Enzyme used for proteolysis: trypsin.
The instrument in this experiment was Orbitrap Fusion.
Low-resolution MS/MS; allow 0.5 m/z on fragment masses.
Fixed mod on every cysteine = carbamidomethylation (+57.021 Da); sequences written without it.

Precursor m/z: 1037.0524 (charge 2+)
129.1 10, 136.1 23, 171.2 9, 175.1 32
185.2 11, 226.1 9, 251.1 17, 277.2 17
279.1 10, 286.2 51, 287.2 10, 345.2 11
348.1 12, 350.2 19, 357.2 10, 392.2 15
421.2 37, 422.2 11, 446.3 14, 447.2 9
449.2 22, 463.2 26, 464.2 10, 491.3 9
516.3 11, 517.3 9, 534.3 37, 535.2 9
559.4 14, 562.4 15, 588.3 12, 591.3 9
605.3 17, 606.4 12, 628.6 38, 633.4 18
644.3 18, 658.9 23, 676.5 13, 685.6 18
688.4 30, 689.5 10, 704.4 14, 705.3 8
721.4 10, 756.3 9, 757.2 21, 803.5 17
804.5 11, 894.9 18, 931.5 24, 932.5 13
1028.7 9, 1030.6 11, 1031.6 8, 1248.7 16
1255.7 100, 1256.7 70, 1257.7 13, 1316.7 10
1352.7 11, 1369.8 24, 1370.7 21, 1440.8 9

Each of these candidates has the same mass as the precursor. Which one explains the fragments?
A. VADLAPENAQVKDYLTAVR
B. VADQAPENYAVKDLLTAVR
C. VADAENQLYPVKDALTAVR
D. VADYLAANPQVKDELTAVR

Answer: D, VADYLAANPQVKDELTAVR.

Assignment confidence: 99%
Identified fragments:
- imm(Y), 136.1
- b2, 171.2
- y1, 175.1
- b3, 286.2
- y3, 345.2
- a4, 421.2
- y4, 446.3
- b4, 449.2
- a5, 534.3
- y5, 559.4
- b5, 562.4
- a6, 605.3
- y11²⁺, 628.6
- b6, 633.4
- y12-H2O²⁺ or a7, 676.5
- y12²⁺, 685.6
- y6, 688.4
- y6 isotope, 689.5
- b7, 704.4
- b7 isotope, 705.3
- y7, 803.5
- y7 isotope, 804.5
- y8, 931.5
- y8 isotope, 932.5
- y9, 1030.6
- y9 isotope, 1031.6
- y11, 1255.7
- y11 isotope, 1256.7
- y12-NH3, 1352.7
- y12, 1369.8
- y12 isotope, 1370.7
- y13, 1440.8